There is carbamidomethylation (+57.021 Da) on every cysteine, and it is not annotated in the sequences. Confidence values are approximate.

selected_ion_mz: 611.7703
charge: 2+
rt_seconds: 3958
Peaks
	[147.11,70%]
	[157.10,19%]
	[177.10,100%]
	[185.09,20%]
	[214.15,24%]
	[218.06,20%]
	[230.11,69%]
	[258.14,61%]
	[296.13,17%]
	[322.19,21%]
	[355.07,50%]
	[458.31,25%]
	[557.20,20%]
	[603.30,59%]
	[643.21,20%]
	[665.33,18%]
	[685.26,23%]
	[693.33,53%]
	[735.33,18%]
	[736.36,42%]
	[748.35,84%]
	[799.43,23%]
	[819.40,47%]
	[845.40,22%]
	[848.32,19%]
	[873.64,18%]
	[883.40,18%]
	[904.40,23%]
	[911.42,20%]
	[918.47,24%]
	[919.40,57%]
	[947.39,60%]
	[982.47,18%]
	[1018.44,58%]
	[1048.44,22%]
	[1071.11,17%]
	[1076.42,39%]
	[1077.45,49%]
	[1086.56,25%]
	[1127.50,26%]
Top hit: GFNTDQYVEK + a sodium ion in place of a proton (+21.982 Da) (site open) (prob. 90%)
Protein: 3-oxoacyl-[acyl-carrier-protein] synthase 2 (fabF, Q6MLJ9)
Location: 65-74
Species: Bdellovibrio bacteriovorus
Peaks accounted for: 147.11 y1, 177.10 a2, 258.14 y2-18, 557.20 b5, 685.26 b6, 848.32 b7, 904.40 y7, 947.39 b8, 1018.44 y8, 1076.42 b9

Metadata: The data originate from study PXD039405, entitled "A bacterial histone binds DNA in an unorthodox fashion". Conditions of this sample: organism: Bdellovibrio bacteriovorus; material: cells; extract: whole cell extract; method: Q Exactive, HCD, 120 min gradient. Digestion of the proteins employed trypsin. The method of fragmentation was HCD.